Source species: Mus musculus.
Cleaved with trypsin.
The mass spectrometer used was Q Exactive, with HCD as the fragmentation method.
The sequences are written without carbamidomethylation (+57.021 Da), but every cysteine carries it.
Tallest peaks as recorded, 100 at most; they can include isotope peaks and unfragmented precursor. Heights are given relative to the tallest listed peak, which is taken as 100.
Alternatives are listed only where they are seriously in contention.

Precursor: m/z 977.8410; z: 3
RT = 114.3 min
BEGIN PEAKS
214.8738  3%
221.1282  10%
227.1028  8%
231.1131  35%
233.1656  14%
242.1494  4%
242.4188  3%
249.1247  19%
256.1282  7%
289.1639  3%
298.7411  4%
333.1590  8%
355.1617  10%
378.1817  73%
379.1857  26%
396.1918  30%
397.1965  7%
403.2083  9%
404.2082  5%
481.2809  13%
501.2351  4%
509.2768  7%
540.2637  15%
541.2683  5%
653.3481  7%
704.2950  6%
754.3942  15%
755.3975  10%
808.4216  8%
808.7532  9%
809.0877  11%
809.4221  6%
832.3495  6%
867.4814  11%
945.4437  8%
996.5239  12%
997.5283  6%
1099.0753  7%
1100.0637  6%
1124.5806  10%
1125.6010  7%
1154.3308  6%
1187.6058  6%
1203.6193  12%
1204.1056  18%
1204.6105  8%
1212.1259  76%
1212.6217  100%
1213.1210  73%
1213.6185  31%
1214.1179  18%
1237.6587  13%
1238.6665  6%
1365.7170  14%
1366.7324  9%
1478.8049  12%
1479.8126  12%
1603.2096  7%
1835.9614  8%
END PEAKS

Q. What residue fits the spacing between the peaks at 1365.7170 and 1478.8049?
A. Observed 113.0879, residue mass 113.0841, matched to leucine or isoleucine (L/I).

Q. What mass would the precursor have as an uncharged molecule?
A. A neutral mass of 2930.501 Da follows from (m/z − 1.00728) × 3.

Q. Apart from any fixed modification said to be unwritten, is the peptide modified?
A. The answer is no.

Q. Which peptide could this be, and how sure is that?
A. FTFIPEQSFDQLLQLQEITLHNNR
Certainty: firm

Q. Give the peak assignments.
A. 289.16 (y2) | 403.21 (y3) | 540.26 (y4) | 653.35 (y5) | 754.39 (y6) | 867.48 (y7) | 996.52 (y8) | 1124.58 (y9) | 1237.66 (y10) | 1365.72 (y11) | 1478.80 (y12) | 1099.08 (y18++) | 1212.13 (y20++) | 249.12 (b2) | 396.19 (b3) | 509.28 (b4) | 1203.62 (y20-NH3++) | 231.11 (b2-H2O) | 378.18 (b3-H2O) | 221.13 (a2) | 481.28 (a4) | 227.10 (PE internal) | 242.15 (QL internal) | 355.16 (PEQ internal) | 379.19 (b3-H2O M+1) | 397.20 (b3 M+1) | 404.21 (y3 M+1) | 541.27 (y4 M+1) | 755.40 (y6 M+1) | 997.53 (y8 M+1) | 1212.62 (y20++ M+1) | 1213.12 (y20++ M+2) | 1213.62 (y20++ M+3) | 1238.67 (y10 M+1) | 1479.81 (y12 M+1)